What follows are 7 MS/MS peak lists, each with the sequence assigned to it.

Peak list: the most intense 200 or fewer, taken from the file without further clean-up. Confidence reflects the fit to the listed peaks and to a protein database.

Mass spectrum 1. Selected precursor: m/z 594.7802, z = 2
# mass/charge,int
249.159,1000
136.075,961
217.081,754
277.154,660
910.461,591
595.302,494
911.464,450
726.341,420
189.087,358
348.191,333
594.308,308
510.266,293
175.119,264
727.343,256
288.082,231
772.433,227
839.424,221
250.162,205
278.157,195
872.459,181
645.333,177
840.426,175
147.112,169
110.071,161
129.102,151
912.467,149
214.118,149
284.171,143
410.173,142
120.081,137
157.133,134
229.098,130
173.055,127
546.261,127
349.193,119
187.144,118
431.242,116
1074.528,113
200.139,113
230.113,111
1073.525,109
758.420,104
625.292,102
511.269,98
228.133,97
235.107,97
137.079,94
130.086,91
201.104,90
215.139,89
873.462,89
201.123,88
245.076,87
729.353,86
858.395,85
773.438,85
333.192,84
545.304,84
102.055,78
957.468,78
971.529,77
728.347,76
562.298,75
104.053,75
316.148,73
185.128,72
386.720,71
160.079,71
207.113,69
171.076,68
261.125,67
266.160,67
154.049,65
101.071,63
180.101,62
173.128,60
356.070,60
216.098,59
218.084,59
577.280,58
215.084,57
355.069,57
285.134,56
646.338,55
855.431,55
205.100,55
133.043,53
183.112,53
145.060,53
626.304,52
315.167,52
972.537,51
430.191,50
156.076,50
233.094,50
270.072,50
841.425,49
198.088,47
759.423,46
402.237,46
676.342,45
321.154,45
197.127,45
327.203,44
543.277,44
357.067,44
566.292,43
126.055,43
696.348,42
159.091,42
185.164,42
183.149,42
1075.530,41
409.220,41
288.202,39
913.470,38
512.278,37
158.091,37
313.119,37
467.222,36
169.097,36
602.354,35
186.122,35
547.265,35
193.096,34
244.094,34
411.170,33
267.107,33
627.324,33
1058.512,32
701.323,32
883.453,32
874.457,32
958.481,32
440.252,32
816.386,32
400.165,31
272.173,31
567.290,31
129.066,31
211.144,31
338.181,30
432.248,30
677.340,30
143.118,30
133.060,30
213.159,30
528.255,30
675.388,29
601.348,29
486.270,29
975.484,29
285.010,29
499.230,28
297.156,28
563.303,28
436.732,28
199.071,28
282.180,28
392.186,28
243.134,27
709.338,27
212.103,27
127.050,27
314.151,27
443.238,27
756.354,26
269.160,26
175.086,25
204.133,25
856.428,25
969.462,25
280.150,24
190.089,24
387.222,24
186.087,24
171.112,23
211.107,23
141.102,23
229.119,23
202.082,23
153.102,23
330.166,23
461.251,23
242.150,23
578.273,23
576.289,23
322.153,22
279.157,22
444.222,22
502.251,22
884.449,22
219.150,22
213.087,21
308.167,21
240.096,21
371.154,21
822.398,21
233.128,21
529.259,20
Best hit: DGDEPLTQWK, fairly confident
Molecular formula: C52H77N13O19; Protein match: Spindlin-3 (SPIN3, Q5JUX0); Observed mass: 1187.546 Da
Assignments:
imm Q: 101.07
imm E: 102.06
y_1-H2O: 129.10
y_1-NH3: 130.09
a_2: 145.06
y_1: 147.11
imm W: 159.09
b_2: 173.06
b_3-H2O: 270.07
b_3: 288.08
y_2: 333.19
y_6^2: 386.72
y_6^2 iso1: 387.22
y_3-H2O: 443.24
y_3-NH3: 444.22
y_3: 461.25
y_9-H2O^2: 528.26
y_4: 562.30
y_4 iso1: 563.30
y_5: 675.39
y_6: 772.43
y_6 iso1: 773.44
y_9: 1073.53
y_9 iso1: 1074.53
y_9 iso2: 1075.53

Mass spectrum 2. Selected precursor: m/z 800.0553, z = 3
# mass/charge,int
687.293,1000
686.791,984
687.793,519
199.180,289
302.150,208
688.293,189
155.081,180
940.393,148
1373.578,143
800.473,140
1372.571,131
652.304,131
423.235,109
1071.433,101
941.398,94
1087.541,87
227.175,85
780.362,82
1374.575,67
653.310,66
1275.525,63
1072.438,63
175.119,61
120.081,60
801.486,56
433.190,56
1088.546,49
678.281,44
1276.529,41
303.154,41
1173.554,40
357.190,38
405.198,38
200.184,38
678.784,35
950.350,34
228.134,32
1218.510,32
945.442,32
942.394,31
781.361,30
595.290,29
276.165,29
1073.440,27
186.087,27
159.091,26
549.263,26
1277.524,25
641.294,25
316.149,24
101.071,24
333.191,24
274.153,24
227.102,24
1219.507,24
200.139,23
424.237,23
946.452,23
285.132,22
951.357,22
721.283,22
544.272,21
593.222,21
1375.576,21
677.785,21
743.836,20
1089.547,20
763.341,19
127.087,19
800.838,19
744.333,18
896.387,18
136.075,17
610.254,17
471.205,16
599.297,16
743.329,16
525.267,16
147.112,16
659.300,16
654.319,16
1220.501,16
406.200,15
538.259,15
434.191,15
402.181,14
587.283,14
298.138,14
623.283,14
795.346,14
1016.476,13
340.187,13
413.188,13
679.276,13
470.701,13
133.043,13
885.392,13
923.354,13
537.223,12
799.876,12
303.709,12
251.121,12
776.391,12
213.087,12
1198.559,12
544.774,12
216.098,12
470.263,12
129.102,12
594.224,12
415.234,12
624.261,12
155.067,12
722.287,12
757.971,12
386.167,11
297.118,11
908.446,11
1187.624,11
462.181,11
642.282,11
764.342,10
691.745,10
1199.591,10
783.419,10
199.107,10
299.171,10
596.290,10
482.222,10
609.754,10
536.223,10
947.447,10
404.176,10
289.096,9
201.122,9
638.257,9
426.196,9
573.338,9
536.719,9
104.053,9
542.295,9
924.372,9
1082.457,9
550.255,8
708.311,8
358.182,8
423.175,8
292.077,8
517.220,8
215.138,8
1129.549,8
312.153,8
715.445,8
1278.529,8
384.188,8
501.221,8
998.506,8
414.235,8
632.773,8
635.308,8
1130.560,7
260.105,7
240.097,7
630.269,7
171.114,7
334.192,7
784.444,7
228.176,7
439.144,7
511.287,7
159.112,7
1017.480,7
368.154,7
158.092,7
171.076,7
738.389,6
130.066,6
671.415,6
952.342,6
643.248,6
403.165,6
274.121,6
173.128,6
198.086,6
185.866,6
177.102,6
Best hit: QSSTPSAPELGQQPDVNISEWK, fairly confident
Molecular formula: C103H160N28O38; Protein match: Phosphorylase b kinase regulatory subunit beta (PHKB, Q93100); Observed mass: 2397.144 Da
Assignments:
a_1: 101.07
y_1-H2O: 129.10
y_1: 147.11
imm W: 159.09
b_2-H2O: 198.09
b_2: 216.10
y_2: 333.19
y_2 iso1: 334.19
b_4-H2O: 386.17
b_4: 404.18
b_5: 501.22
y_9^2: 544.27
y_9^2 iso1: 544.77
y_4: 549.26
y_10-H2O^2: 599.30
b_7-H2O: 641.29
b_7: 659.30
y_6: 776.39
b_9: 885.39
y_9: 1087.54
y_9 iso1: 1088.55
y_9 iso2: 1089.55
y_10-NH3: 1198.56

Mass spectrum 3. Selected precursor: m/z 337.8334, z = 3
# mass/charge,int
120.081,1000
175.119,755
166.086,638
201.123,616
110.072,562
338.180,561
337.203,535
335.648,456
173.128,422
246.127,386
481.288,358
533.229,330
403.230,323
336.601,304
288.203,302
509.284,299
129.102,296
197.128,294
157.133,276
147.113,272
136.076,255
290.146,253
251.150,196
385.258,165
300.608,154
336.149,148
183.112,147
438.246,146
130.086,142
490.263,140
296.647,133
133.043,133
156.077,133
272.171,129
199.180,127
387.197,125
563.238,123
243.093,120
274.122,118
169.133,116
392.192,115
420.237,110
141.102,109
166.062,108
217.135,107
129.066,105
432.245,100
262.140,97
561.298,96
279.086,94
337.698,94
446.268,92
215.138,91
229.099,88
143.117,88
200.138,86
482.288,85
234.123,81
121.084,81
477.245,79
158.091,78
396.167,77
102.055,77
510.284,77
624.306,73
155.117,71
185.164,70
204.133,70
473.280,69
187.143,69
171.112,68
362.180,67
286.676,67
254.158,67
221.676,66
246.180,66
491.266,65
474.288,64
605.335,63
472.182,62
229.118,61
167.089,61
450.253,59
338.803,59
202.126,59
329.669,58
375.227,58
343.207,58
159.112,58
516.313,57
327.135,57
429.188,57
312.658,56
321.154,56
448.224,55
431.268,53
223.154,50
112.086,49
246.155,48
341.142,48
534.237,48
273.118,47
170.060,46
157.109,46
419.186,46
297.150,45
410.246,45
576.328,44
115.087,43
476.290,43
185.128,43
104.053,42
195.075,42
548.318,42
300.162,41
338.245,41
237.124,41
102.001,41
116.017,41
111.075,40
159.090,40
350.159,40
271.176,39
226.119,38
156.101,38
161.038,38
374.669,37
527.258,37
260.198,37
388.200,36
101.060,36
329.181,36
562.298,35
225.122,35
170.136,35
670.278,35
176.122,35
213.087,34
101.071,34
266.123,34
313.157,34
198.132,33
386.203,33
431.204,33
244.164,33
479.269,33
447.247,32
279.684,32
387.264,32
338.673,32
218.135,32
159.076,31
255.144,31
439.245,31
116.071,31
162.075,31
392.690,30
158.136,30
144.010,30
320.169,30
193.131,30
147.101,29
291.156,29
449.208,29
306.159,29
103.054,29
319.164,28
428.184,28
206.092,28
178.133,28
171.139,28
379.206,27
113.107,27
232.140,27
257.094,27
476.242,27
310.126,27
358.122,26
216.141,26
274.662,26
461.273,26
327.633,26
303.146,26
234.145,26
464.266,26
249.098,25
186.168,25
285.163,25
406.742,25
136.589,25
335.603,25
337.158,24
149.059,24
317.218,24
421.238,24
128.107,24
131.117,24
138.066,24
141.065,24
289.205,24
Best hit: DLLHNEDR, confident
Molecular formula: C41H66N14O16; Protein match: Cleavage and polyadenylation specificity factor subunit 7 (CPSF7, Q8N684); Observed mass: 1010.478 Da
Assignments:
imm E: 102.06
imm H: 110.07
imm H iso1: 111.08
imm R-NH3: 112.09
y_1-H2O: 157.11
y_1-NH3: 158.09
y_1: 175.12
y_1 iso1: 176.12
a_2: 201.12
a_2 iso1: 202.13
b_2: 229.12
y_2-NH3: 273.12
y_2: 290.15
y_5-NH3^2: 327.14
y_5-NH3^2 iso1: 327.63
y_5^2: 335.65
y_5^2 iso1: 336.15
y_6^2: 392.19
y_6^2 iso1: 392.69
y_3: 419.19
y_4: 533.23
y_4 iso1: 534.24

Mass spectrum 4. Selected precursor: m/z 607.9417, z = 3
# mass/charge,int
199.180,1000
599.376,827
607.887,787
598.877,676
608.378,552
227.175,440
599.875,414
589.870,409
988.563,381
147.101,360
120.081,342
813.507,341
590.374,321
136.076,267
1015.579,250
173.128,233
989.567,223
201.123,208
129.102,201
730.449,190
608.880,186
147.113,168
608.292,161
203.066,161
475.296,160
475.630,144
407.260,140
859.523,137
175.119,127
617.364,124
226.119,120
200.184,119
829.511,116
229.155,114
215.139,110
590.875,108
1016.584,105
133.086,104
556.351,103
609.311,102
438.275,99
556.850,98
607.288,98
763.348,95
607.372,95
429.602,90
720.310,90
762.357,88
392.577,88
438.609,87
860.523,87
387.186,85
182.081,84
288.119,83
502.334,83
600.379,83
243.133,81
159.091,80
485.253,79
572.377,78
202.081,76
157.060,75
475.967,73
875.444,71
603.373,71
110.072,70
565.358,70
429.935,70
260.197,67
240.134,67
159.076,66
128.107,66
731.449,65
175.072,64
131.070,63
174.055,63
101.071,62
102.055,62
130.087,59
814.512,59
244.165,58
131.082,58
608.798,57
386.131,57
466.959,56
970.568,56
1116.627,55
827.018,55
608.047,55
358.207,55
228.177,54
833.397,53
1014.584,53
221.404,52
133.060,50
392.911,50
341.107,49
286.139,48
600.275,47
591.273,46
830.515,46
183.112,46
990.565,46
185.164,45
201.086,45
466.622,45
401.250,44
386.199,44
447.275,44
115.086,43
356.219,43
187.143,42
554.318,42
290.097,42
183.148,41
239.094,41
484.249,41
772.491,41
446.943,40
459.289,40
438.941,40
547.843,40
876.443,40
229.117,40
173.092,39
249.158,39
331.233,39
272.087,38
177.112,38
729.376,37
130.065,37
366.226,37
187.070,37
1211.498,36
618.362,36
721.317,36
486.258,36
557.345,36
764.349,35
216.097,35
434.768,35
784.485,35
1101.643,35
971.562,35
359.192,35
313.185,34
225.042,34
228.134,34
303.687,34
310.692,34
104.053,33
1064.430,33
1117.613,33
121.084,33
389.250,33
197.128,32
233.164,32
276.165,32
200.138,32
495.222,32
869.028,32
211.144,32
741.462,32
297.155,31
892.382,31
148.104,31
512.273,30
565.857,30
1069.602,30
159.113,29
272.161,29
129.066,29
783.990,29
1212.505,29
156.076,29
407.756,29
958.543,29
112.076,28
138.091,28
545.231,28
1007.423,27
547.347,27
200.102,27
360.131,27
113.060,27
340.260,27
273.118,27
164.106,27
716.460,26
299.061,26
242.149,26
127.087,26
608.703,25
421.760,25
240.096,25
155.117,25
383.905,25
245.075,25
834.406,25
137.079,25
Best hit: ASGGLPQFGDEYDFYR, fairly confident
Molecular formula: C83H112N20O27; Protein match: Exosome complex component 10 (EXOSC10, Q01780); Observed mass: 1820.803 Da
Assignments:
imm Q: 101.07
imm E: 102.06
imm F: 120.08
imm F iso1: 121.08
a_2: 131.08
imm Y: 136.08
imm Y iso1: 137.08
b_2: 159.08
y_1: 175.12
b_3: 216.10
y_3^2: 243.13
b_4: 273.12
a_5: 358.21
b_5: 386.20
y_3: 485.25
y_3 iso1: 486.26
y_4: 600.28
y_5: 763.35
y_5 iso1: 764.35
y_6: 892.38
y_7: 1007.42
y_8: 1064.43
y_9: 1211.50
y_9 iso1: 1212.51

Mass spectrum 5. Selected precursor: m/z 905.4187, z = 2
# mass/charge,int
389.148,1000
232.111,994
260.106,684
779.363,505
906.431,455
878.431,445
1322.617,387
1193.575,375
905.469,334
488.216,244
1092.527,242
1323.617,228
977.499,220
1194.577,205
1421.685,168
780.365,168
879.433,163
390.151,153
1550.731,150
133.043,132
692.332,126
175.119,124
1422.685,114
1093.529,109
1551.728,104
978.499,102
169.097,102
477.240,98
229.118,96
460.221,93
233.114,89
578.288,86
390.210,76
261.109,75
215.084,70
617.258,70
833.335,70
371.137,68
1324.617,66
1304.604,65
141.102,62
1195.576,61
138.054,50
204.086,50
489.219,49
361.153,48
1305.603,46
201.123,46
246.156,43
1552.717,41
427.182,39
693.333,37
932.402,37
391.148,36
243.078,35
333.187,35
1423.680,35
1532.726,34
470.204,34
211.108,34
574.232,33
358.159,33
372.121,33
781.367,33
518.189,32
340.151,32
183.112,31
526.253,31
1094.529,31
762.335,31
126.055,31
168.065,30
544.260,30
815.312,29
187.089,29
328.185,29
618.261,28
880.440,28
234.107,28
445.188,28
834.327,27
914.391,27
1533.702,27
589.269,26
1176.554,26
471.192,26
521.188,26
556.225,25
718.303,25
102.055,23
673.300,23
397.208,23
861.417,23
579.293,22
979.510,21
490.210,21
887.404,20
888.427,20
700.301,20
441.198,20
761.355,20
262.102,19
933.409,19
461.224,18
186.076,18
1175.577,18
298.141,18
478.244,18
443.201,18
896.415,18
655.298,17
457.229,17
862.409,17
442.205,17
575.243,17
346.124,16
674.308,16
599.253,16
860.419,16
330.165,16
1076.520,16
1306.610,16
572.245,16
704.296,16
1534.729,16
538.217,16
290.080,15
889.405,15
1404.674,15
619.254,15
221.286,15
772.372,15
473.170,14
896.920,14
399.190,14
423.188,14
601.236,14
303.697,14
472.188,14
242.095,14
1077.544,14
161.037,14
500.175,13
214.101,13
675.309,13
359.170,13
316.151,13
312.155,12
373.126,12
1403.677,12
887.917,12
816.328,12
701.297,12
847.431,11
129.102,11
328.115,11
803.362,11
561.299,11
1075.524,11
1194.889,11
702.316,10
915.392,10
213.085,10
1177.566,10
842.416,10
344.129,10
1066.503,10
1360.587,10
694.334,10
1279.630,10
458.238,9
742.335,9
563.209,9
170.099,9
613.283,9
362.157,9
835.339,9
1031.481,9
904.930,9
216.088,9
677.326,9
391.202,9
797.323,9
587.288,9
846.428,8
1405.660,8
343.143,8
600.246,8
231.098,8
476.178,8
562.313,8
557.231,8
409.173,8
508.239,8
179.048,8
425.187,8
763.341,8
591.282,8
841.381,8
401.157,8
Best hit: C[+57.0215]VEVETDVVSNTSGSAR, confident
Molecular formula: C71H120N22O31S; Protein match: Exosome complex component RRP42 (EXOSC7, Q15024); Observed mass: 1808.823 Da
Assignments:
imm E: 102.06
a_1: 133.04
y_1: 175.12
internal VE-CO: 201.12
internal VE-H2O: 211.11
internal ET-H2O: 213.09
internal VE: 229.12
internal ET: 231.10
a_2: 232.11
a_2 iso1: 233.11
b_2-H2O: 242.10
y_2: 246.16
b_2: 260.11
b_2 iso1: 261.11
internal TDV-H2O: 298.14
internal VET-H2O: 312.16
internal TDV: 316.15
internal ETD-H2O: 328.12
internal VEV: 328.19
internal VET: 330.17
y_3: 333.19
internal EVE-H2O: 340.15
internal ETD: 346.12
internal EVE: 358.16
a_3: 361.15
a_3 iso1: 362.16
b_3-H2O: 371.14
b_3: 389.15
b_3 iso1: 390.15
y_4: 390.21
internal VEVE: 457.23
a_4: 460.22
a_4 iso1: 461.22
b_4-H2O: 470.20
y_5: 477.24
y_5 iso1: 478.24
b_4: 488.22
b_4 iso1: 489.22
y_6: 578.29
y_6 iso1: 579.29
a_5: 589.27
b_5-H2O: 599.25
b_5: 617.26
b_5 iso1: 618.26
y_7: 692.33
y_7 iso1: 693.33
y_7 iso2: 694.33
b_6-H2O: 700.30
b_6-H2O iso1: 701.30
b_6: 718.30
y_8-H2O: 761.36
y_8-NH3: 762.34
y_8-NH3 iso1: 763.34
y_8: 779.36
y_8 iso1: 780.37
y_8 iso2: 781.37
b_7: 833.34
y_9-H2O: 860.42
y_9: 878.43
y_9 iso1: 879.43
y_9 iso2: 880.44
precursor-H2O^2: 896.42
precursor-H2O^2 iso1: 896.92
b_8-H2O: 914.39
b_8-H2O iso1: 915.39
b_8: 932.40
b_8 iso1: 933.41
y_10: 977.50
y_10 iso1: 978.50
y_10 iso2: 979.51
y_11: 1092.53
y_11 iso1: 1093.53
y_11 iso2: 1094.53
y_12-NH3: 1176.55
y_12-NH3 iso1: 1177.57
y_12: 1193.58
y_12 iso1: 1194.58
y_12 iso2: 1195.58
y_13-H2O: 1304.60
y_13-H2O iso1: 1305.60
y_13-H2O iso2: 1306.61
y_13: 1322.62
y_13 iso1: 1323.62
y_13 iso2: 1324.62
y_14-H2O: 1403.68
y_14-H2O iso1: 1404.67
y_14: 1421.69
y_14 iso1: 1422.69
y_14 iso2: 1423.68
y_15-H2O: 1532.73
y_15-NH3: 1533.70
y_15: 1550.73
y_15 iso1: 1551.73

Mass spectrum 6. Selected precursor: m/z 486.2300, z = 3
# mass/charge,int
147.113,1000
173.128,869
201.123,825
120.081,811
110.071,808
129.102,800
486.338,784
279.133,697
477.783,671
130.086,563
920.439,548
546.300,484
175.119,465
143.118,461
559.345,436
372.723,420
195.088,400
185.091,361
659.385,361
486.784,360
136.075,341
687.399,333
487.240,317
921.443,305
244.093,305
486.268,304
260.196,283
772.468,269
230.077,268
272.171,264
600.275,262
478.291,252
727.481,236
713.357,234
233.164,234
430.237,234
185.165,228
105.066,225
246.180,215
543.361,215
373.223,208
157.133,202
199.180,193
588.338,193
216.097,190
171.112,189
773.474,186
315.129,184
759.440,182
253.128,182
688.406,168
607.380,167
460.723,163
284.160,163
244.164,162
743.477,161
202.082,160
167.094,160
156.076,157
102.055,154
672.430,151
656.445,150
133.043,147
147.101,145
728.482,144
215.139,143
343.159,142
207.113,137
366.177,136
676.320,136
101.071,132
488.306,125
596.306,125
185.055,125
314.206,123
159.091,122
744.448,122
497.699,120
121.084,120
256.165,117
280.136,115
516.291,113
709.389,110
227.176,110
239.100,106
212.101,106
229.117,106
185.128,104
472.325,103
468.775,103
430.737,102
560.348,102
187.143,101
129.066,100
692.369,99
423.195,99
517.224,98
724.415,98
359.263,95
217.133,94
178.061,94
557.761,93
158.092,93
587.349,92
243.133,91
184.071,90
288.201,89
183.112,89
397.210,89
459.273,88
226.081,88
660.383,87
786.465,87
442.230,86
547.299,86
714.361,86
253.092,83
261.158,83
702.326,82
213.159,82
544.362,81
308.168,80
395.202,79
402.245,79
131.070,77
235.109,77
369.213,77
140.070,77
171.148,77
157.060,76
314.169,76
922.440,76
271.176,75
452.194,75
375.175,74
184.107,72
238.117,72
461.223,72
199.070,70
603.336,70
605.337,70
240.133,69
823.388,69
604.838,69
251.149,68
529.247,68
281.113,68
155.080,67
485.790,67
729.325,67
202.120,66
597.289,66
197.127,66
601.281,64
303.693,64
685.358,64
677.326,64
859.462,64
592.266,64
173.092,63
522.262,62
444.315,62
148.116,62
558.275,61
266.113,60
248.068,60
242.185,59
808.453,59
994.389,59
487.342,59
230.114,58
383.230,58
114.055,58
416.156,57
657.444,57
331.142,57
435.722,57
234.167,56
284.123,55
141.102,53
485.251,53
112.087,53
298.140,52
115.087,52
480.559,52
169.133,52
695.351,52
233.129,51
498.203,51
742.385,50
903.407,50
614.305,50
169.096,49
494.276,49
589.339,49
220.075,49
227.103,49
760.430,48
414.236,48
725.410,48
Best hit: NDLGHPFC[+57.0215]NNLR, confident
Molecular formula: C61H93N21O19S; Protein match: Glycogen debranching enzyme (AGL, P35573); Observed mass: 1455.668 Da
Assignments:
imm H: 110.07
imm R-NH3: 112.09
imm F: 120.08
imm F iso1: 121.08
imm C(cam): 133.04
y_1-NH3: 158.09
y_1: 175.12
a_2: 202.08
b_2: 230.08
y_2-NH3: 271.18
y_2: 288.20
b_3: 343.16
y_3: 402.25
y_7^2: 460.72
y_7^2 iso1: 461.22
precursor-NH3^3: 480.56
y_4: 516.29
y_8^2: 529.25
y_9^2: 557.76
y_10^2: 614.31
y_5: 676.32
y_5 iso1: 677.33
y_6: 823.39
y_7-NH3: 903.41
y_7: 920.44
y_7 iso1: 921.44
y_7 iso2: 922.44

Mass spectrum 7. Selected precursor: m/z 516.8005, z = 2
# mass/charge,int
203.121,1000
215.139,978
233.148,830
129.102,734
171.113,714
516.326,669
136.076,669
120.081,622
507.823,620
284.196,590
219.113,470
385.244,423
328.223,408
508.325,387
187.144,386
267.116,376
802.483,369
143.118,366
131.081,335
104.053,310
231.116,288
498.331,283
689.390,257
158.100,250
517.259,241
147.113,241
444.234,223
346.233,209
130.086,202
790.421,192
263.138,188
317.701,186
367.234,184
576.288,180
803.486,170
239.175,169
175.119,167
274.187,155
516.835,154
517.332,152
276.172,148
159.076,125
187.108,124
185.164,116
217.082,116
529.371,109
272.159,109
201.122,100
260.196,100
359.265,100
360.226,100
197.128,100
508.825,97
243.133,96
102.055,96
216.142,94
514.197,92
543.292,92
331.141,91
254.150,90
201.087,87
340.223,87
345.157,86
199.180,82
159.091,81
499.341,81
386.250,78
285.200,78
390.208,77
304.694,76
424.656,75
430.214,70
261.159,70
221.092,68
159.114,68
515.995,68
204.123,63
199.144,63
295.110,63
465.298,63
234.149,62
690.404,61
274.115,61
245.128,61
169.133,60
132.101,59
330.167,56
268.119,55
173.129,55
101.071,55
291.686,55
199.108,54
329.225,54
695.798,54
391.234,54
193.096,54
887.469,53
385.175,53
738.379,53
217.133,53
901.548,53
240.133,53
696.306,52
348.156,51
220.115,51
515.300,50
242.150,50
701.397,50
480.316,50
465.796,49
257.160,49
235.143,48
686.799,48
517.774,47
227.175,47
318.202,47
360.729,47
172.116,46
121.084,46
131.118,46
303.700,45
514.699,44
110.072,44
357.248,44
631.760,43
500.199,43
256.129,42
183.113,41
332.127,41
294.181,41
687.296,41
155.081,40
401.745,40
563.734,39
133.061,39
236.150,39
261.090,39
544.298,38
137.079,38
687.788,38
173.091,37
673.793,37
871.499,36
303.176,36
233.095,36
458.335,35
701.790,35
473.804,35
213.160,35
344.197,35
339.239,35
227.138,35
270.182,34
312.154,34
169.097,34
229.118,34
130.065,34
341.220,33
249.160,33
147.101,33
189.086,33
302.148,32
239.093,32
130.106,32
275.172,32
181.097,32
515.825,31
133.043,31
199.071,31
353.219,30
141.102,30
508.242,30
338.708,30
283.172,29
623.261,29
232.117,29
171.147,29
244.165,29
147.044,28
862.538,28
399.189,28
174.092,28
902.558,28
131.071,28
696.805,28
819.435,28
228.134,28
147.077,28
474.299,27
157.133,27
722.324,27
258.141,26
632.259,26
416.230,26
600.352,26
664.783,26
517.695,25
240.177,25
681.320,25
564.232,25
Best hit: MVLC[+57.0215]AVVLK, confident
Molecular formula: C46H85N11O11S2; Protein match: 3'-5' RNA helicase YTHDC2 (YTHDC2, Q9H6S0); Observed mass: 1031.586 Da
Assignments:
imm M: 104.05
y_1-H2O: 129.10
y_1-NH3: 130.09
y_1-H2O iso1: 130.11
imm C(cam): 133.04
y_1: 147.11
a_2: 203.12
a_2 iso1: 204.12
b_2: 231.12
b_2 iso1: 232.12
y_2: 260.20
b_3: 344.20
y_3: 359.27
y_7^2: 401.75
y_4: 458.34
y_5: 529.37
y_6: 689.39
y_7: 802.48
y_7 iso1: 803.49
y_8: 901.55
y_8 iso1: 902.56

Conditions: The sample was taken from Homo sapiens. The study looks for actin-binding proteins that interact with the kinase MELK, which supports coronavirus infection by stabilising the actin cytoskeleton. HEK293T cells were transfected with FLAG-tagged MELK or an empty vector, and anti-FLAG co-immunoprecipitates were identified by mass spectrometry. Sample conditions: strain: HEK293T; material: cell lysate; extract: anti-FLAG immunoprecipitate, 3×FLAG peptide eluate; time: 48 h after transfection. The proteins had been digested by trypsin. Spectra were acquired by HCD fragmentation; the instrument was Q Exactive HF.